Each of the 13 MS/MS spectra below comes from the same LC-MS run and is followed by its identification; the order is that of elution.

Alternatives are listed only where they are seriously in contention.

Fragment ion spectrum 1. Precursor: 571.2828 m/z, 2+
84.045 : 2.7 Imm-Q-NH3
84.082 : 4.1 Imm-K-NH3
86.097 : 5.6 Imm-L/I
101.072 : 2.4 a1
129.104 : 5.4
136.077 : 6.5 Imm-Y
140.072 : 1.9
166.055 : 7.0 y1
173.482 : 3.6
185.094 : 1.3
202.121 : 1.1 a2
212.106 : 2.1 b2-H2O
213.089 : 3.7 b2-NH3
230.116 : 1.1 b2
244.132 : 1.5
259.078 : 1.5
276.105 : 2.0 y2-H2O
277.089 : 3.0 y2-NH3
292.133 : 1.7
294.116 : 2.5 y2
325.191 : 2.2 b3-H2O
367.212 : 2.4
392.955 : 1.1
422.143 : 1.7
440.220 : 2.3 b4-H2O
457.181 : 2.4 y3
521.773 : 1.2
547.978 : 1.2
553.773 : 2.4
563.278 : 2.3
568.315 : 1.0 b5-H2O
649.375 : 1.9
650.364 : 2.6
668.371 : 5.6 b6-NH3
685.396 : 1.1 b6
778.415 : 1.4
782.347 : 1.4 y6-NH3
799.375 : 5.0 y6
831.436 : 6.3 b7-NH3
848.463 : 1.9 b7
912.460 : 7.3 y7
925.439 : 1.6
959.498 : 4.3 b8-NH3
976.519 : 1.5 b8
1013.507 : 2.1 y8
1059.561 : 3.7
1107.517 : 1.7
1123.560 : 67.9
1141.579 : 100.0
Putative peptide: QTLDKVYQM[+15.9949] - secure, 99%

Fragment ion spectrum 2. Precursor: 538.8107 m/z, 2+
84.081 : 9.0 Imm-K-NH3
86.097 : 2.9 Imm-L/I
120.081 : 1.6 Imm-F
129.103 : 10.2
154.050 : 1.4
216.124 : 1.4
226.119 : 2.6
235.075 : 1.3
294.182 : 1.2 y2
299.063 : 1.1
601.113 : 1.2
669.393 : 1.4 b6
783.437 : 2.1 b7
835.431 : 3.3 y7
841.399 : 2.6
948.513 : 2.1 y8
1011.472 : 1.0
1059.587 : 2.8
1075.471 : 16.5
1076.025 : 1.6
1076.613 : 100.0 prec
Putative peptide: KLAENINKF - probable, 90%

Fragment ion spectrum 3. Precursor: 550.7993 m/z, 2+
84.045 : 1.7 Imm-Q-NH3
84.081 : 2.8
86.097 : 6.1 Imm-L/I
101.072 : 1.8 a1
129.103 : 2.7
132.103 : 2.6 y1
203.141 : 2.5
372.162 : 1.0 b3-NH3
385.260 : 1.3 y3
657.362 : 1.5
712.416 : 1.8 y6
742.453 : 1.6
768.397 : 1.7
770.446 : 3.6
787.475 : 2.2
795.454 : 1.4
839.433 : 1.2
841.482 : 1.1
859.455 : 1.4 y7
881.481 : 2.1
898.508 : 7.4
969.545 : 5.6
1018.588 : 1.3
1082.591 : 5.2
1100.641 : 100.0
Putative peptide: QLM[+15.9949]AQQPRL - probable, 90%

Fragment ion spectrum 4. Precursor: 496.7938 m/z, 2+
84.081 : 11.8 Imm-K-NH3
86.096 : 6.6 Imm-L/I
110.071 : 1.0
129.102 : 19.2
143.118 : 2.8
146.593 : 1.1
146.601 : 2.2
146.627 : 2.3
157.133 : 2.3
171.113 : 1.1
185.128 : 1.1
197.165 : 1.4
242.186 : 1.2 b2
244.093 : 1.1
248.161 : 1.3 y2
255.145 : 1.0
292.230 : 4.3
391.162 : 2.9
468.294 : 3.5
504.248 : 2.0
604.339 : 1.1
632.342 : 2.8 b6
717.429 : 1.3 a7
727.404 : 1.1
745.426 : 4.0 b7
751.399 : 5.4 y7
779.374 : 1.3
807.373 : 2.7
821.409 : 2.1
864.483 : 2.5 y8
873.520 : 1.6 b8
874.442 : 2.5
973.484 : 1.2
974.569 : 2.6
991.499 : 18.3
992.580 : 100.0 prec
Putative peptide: KIFGGEIKT - probable, 90%

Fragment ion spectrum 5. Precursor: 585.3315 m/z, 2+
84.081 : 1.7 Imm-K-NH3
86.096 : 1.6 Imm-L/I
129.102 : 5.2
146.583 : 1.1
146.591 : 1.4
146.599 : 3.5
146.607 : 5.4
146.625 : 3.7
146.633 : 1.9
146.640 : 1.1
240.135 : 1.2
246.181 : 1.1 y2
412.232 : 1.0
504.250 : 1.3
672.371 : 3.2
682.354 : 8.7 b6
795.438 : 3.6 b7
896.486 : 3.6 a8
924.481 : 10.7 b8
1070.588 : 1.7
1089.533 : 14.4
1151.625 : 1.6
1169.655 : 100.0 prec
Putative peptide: ALREPDLEKV - probable, 90%

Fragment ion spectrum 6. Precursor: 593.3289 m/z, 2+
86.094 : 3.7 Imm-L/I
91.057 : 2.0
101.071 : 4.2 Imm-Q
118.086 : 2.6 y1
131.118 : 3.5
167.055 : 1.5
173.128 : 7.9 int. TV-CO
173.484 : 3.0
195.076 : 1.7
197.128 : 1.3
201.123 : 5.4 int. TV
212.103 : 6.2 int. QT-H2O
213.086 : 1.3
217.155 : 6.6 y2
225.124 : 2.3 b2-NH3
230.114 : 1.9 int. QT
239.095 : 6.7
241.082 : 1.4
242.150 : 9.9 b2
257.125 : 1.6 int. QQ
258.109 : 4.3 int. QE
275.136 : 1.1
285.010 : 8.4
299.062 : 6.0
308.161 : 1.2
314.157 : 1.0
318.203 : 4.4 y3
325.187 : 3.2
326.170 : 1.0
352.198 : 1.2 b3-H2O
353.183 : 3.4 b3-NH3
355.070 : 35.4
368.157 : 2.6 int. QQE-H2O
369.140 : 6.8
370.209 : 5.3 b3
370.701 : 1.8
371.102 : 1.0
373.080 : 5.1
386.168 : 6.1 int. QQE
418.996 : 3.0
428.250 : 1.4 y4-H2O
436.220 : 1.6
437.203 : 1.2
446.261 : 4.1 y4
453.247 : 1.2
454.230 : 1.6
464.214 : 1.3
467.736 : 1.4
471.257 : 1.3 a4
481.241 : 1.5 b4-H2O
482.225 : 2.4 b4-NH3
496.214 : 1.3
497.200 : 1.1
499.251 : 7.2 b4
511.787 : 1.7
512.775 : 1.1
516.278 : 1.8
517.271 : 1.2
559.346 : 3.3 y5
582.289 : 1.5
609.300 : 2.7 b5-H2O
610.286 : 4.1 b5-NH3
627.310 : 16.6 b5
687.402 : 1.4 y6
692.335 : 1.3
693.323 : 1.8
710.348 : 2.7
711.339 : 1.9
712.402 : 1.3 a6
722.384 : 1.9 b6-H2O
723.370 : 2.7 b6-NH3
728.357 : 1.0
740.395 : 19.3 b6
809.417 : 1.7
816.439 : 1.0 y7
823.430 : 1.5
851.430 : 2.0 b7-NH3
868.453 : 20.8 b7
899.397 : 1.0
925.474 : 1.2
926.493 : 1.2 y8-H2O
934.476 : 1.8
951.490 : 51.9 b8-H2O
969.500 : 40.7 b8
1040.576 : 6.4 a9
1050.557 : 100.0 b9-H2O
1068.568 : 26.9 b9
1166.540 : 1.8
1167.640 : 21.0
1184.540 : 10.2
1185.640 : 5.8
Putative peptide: LQQEQLQTVV - secure, 99%

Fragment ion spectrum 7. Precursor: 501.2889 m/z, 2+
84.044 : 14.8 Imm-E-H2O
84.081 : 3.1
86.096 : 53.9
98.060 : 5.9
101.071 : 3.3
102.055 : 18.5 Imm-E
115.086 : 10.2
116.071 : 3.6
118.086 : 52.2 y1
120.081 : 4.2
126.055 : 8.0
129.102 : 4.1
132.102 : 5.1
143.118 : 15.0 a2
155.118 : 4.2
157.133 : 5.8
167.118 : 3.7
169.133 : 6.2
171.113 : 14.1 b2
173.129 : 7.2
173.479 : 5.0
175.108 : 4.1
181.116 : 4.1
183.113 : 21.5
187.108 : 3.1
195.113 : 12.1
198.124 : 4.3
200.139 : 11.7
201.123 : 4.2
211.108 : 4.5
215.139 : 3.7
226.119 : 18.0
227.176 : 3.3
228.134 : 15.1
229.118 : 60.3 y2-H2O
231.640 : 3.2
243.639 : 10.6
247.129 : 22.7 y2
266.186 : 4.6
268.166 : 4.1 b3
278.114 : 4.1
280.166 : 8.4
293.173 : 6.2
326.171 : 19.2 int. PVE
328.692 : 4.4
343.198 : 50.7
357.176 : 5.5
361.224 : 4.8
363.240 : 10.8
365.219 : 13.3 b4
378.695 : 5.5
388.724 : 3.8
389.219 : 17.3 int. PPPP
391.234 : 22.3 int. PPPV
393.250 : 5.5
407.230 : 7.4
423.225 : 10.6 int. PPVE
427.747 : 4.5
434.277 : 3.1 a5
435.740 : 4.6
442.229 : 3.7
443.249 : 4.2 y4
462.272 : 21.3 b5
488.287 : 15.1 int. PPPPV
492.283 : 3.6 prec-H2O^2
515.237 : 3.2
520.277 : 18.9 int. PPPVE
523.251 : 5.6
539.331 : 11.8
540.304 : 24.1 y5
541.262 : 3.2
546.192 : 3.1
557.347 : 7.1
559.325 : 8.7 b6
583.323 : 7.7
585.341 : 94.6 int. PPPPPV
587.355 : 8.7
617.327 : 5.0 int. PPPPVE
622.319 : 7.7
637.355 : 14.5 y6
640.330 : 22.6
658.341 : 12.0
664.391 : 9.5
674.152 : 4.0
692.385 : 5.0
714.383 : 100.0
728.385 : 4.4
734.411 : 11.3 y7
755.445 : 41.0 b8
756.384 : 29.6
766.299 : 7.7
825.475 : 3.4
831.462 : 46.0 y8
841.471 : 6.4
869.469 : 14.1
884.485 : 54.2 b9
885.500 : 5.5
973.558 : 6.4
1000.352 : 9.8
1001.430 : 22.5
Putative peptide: VAPPPPPVEV - secure, 99%

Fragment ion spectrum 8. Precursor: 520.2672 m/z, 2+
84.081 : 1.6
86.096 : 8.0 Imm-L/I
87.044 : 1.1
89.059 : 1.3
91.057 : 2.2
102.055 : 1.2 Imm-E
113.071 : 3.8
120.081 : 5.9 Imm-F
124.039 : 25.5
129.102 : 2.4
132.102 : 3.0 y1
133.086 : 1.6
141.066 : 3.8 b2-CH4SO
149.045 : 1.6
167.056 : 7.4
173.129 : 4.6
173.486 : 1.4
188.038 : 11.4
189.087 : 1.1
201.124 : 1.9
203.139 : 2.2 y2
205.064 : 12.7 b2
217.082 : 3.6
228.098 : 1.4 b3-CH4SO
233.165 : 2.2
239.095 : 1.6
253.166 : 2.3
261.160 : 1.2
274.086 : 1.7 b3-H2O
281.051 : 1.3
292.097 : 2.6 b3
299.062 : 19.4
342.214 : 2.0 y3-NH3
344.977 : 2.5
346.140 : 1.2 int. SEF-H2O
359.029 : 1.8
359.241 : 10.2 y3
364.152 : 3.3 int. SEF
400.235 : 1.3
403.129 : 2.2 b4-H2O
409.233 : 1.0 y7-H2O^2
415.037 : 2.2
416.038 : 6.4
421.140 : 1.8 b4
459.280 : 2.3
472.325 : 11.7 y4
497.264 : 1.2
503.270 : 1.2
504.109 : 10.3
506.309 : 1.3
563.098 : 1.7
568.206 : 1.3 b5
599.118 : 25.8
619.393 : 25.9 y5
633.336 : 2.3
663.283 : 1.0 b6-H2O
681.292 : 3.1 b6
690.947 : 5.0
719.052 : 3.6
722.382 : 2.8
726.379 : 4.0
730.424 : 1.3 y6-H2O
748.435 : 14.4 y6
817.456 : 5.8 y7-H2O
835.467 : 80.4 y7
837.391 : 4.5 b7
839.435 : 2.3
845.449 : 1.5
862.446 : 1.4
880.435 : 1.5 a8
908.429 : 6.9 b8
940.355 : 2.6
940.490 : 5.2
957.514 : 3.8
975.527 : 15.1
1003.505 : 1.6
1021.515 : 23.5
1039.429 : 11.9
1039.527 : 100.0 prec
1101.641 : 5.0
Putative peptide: GM[+15.9949]SEFLRAL - secure, 99%

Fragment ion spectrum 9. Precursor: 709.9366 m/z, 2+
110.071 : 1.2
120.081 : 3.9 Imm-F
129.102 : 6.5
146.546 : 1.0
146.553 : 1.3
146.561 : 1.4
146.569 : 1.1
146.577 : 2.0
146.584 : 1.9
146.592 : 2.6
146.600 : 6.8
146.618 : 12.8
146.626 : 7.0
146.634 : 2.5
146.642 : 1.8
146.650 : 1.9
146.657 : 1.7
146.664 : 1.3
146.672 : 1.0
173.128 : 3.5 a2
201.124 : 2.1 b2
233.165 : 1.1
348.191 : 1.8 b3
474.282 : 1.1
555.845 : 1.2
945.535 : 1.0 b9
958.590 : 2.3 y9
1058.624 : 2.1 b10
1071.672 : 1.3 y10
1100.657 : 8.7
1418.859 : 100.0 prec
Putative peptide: SLFIGEKAVLLKT - probable, 90%

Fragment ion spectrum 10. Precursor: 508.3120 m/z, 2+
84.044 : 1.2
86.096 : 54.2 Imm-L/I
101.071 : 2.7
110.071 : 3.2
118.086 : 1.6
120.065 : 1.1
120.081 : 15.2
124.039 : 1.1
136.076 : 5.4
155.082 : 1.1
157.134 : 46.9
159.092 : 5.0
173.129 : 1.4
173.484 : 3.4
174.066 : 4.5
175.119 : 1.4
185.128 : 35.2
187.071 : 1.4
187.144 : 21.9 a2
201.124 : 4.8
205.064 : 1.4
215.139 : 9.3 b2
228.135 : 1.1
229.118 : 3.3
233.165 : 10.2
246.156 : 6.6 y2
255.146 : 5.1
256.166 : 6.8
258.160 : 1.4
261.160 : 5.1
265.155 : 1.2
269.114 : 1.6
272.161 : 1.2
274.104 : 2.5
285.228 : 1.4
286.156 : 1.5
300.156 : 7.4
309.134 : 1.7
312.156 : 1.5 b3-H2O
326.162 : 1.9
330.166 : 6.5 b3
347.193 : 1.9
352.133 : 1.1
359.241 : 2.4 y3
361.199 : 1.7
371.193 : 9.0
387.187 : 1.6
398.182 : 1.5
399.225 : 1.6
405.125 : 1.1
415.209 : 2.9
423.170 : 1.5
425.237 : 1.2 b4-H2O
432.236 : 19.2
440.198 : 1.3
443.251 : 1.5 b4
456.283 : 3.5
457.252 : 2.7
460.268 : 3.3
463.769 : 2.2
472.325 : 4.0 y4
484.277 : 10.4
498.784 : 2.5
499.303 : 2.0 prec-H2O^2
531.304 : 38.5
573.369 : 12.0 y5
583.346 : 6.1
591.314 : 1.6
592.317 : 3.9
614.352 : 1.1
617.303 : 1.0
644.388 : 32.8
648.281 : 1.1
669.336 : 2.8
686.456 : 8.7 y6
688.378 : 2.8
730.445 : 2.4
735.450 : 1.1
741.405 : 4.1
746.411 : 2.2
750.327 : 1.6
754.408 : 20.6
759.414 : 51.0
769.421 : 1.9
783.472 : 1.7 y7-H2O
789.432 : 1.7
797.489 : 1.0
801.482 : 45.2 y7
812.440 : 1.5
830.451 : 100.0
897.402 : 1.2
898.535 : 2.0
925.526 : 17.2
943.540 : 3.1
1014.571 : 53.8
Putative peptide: TLDLTLIRA - probable, 95%
Probably mixed in: ALADIVWRA (2+, m/z 507.79): b2 185.128, b3 256.166, b4 371.193, y3 432.236, b5 484.277, y4 531.304, b6 583.346, y5 644.388, y6 759.414, b7 769.421, y7 830.451, b8 925.526, y8 943.540

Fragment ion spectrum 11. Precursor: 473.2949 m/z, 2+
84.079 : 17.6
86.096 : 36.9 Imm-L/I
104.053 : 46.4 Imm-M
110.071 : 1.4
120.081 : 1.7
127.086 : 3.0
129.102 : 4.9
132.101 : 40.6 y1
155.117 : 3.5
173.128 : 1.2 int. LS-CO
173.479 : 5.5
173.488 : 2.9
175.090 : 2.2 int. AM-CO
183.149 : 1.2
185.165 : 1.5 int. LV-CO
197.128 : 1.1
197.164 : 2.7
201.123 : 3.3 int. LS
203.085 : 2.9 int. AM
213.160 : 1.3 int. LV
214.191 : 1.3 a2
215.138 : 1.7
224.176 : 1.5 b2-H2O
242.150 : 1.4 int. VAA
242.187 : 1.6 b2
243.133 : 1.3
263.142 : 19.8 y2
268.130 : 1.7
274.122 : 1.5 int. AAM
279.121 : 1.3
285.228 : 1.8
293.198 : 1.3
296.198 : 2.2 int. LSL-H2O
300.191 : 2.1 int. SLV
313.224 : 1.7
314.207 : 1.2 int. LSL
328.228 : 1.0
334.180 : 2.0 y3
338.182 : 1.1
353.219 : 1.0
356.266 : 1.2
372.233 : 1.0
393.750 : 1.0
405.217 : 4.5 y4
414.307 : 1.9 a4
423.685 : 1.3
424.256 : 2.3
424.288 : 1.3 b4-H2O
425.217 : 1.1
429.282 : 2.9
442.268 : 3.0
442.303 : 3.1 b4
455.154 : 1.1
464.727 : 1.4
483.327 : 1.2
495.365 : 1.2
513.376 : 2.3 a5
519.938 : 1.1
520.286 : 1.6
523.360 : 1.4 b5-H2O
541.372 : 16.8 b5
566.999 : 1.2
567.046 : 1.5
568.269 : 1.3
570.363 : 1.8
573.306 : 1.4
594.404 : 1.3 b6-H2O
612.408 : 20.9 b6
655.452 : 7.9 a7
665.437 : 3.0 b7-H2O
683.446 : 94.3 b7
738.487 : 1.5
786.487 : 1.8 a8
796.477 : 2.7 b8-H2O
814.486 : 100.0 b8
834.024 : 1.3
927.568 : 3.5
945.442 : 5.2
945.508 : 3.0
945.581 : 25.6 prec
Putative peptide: KLSLVAAML - secure, 99%

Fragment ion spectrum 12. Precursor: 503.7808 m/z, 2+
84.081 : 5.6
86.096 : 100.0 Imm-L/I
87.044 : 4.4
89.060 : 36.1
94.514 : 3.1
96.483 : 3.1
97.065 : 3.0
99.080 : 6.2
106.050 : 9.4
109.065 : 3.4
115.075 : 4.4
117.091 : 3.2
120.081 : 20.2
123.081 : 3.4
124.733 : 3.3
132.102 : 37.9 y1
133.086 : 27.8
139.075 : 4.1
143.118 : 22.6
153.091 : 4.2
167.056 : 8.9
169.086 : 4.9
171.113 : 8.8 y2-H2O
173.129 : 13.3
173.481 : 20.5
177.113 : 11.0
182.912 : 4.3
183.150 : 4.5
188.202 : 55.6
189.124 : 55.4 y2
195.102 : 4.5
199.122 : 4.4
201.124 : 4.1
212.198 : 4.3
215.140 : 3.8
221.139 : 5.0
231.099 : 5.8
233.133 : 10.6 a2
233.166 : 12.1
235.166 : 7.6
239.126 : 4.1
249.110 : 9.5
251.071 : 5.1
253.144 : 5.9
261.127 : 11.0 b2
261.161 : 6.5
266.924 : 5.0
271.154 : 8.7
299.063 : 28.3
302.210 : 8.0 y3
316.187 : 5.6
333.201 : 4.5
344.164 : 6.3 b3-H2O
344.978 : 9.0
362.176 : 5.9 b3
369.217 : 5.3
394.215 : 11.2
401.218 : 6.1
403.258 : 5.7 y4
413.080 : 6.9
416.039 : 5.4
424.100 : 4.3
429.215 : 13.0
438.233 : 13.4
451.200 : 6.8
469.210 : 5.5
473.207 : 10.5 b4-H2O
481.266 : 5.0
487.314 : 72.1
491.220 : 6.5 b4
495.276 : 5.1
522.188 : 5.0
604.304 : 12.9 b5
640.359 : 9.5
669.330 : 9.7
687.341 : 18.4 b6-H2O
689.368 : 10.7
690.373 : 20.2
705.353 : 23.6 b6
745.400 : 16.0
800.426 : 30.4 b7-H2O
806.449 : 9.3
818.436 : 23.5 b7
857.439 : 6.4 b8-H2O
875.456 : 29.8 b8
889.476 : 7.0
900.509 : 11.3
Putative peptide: M[+15.9949]LTEITLGL - secure, 99%

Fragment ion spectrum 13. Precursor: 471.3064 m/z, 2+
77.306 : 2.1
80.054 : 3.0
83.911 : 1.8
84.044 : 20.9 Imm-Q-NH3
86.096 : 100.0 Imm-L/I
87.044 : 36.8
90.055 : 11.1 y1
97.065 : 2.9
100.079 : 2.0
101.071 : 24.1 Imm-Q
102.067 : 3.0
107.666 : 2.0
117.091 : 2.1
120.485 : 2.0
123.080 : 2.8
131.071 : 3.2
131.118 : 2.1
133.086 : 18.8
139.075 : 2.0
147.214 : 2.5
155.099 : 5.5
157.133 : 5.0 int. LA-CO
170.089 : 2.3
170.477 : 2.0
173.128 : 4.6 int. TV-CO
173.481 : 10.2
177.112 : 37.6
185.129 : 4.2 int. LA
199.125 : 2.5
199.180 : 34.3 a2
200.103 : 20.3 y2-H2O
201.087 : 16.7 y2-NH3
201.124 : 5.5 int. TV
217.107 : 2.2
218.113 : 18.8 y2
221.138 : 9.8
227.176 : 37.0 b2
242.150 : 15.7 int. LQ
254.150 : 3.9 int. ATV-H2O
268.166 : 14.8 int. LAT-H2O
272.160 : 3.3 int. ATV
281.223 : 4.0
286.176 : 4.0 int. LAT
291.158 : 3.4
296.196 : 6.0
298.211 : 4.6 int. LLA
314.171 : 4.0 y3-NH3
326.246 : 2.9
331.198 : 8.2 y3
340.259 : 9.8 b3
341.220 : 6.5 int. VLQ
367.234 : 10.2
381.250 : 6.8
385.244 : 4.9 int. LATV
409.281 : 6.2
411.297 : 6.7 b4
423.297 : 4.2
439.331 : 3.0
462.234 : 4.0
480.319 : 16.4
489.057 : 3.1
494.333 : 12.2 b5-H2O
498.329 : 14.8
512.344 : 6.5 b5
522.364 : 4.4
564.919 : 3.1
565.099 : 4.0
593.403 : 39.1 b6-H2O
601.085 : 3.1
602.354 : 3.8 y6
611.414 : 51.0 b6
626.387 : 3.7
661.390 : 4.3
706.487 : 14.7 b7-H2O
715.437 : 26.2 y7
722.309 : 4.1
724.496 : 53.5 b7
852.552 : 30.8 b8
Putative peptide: LLLATVLQA - probable, 95%

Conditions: Source organism: Homo sapiens. Sample details: run type: fraction series; strain: SK-N-MC expressing HLA-A*02:01; material: cells; health: Ewing sarcoma; treatment: untreated; extract: HLA class I peptides (bb7.2 immunoprecipitation); fraction: 7. No enzymatic digestion preceded the measurement of these peptides. Acquisition instrument: Orbitrap Fusion.